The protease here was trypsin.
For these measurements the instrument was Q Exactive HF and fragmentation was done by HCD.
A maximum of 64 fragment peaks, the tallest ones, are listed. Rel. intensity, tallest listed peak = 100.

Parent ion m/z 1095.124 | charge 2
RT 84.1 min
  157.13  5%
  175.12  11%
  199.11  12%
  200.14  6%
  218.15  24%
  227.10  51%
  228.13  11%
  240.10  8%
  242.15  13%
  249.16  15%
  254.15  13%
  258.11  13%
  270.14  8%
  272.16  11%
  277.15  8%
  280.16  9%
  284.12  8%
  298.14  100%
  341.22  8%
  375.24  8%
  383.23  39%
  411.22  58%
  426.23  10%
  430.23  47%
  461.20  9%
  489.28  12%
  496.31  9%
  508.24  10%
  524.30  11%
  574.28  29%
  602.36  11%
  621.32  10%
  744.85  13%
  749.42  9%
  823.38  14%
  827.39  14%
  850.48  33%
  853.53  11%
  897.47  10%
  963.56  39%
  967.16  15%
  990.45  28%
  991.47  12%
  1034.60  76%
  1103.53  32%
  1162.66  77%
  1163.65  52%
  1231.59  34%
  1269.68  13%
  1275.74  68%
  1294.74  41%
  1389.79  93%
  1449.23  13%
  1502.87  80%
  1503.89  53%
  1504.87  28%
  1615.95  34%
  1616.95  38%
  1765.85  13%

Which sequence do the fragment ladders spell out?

The 2+ precursor at m/z 1095.124 corresponds to a neutral mass of 2188.233 Da.

y-ion ladder, read starting at the C-terminus, from H2O plus a proton (19.018):
y1 175.12: +156.10 = R
y3 375.24: +200.12 = a gap that fits L/I + S, or T + V (order open)
y4 489.28: +114.04 = N
y5 602.36: +113.08 = L/I
y6 749.42: +147.06 = F
y7 850.48: +101.06 = T
y8 963.56: +113.08 = L/I
y9 1034.60: +71.04 = A
y10 1162.66: +128.06 = Q
y11 1275.74: +113.08 = L/I
y12 1389.79: +114.05 = N
y13 1502.87: +113.08 = L/I
y14 1615.95: +113.08 = L/I
From the last y ion up to MH+: 573.29 = a gap that this step does not resolve

b series read N-terminus first; origin at a proton (1.007):
b2 277.15: +276.14 = a gap that fits L/I + Y (order open)
b? 574.28: +297.13 = a gap that this step does not resolve

Reading, N- to C-terminus: [276.14][297.13]LLNLQALTFLN[200.12]R (unresolved stretches are given as masses). Each L may be isoleucine.

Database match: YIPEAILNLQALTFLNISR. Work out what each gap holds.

276.14: YI, 276.147 by calculation
297.13: PEA, 297.132 by calculation
200.12: IS, 200.116 by calculation
The peptide's calculated mass is 2188.226 Da.

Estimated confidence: almost certain, 99%
Labelled peaks: 175.12 y1, 249.16 a2, 277.15 b2, 298.14 int(PEA), 341.22 int(ILN), 375.24 y3, 411.22 int(IPEA), 489.28 y4, 524.30 int(PEAIL), 574.28 b5, 602.36 y5, 749.42 y6, 850.48 y7, 897.47 b8-NH3, 963.56 y8, 1034.60 y9, 1162.66 y10, 1275.74 y11, 1389.79 y12, 1502.87 y13, 1615.95 y14, 1616.95 y14+i